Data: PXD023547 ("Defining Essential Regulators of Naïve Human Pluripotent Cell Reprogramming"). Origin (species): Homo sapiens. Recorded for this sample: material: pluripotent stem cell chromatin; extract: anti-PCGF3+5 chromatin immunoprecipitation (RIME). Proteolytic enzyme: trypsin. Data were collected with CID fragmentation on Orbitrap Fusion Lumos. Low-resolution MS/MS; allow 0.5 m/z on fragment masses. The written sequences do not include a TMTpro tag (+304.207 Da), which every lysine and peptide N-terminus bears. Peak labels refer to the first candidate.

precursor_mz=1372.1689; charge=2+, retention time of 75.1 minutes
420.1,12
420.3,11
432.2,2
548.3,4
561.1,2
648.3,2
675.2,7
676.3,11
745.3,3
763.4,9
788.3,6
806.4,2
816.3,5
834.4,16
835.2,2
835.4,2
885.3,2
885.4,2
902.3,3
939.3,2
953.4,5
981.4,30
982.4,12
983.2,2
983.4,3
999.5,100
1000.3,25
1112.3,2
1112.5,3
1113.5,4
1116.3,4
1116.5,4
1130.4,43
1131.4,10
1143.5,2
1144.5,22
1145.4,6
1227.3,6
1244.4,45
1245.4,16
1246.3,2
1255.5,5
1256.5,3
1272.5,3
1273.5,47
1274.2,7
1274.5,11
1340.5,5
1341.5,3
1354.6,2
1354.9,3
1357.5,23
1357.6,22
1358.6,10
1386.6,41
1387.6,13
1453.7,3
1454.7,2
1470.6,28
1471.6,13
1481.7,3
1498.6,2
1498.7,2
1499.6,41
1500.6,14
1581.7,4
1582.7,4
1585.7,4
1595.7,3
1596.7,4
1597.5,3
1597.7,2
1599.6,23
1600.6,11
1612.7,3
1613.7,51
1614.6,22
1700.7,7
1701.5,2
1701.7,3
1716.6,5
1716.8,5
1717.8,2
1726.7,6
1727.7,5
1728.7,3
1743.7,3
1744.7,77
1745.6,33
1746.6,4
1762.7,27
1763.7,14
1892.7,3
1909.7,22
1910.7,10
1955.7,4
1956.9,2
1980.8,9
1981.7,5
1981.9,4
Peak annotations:
y3 +EQR	432.2
y4 +E	561.1
y5 +N	675.2
y6 +L	788.3
y7 +N	902.3
y8 +P	999.5
y9 +M	1130.4
y10 +N	1244.4
y11 +L	1357.5
y12 +I	1470.6
y13 +E	1599.6
y14 +Y	1762.7
y15 +F	1909.7
y16 +A	1980.8
b1 +D	420.1
b2 +Q	548.3
b3 +Q	676.3
b4 +S	763.4
b5 +A	834.4
b6 +F	981.4
b7 +Y	1144.5
b8 +E	1273.5
b9 +I	1386.6
b10 +L	1499.6
b11 +N	1613.7
b12 +M	1744.7
b14 +PN	1955.7
y7-NH3	885.4
y9-H2O	1112.5
y9-NH3	1113.5
y10-NH3	1227.3
y11-NH3	1340.5
y12-NH3	1453.7
y13-H2O	1581.7
y13-NH3	1582.7
y15-NH3	1892.7
b4-H2O	745.3
b5-H2O	816.3
b8-H2O	1255.5
b10-H2O	1481.7
b11-H2O	1595.7
b11-NH3	1596.7
b12-H2O	1726.7
a3	648.3
a5	806.4
a6	953.4
a7	1116.3
a11	1585.7
a12	1716.8
b6 13C	982.4
y8 13C	1000.3
y9 13C	1131.4
b7 13C	1145.4
y11-NH3 13C	1341.5
b9 13C	1387.6
y12-NH3 13C	1454.7
y12 13C	1471.6
b10 13C	1500.6
b11-NH3 13C	1597.5
y13 13C	1600.6
b11 13C	1614.6
b12 13C	1745.6
y14 13C	1763.7
y15 13C	1910.7
b14 13C	1956.9
y16 13C	1981.7
Match: DQQSAFYEILNMPNLNEEQR
Confidence: 0.99
Backbone bonds with an ion: 17 of 19
From protein: Immunoglobulin G-binding protein A (spa, P38507)
Protein positions: 103-122
Order not shown by the fragments: E18-R20